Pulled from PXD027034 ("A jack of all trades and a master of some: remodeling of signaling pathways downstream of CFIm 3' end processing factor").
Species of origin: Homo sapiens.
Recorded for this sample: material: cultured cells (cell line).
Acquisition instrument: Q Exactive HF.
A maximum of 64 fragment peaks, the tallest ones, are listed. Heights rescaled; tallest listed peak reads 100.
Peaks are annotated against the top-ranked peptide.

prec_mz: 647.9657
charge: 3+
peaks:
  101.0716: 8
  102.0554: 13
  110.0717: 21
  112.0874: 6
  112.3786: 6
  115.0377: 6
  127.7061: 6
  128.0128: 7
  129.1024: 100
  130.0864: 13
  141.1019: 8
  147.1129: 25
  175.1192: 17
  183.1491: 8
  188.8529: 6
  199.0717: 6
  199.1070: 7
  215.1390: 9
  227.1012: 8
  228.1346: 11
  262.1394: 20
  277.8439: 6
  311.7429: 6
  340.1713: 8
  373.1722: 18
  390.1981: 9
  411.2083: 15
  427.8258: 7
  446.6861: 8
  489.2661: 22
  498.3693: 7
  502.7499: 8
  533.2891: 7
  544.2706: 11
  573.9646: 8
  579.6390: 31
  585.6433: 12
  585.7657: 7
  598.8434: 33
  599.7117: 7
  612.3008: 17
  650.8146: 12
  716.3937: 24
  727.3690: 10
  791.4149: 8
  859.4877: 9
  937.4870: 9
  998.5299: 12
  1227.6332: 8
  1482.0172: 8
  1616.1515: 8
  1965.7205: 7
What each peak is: nothing assigned
Proposed sequence: unknown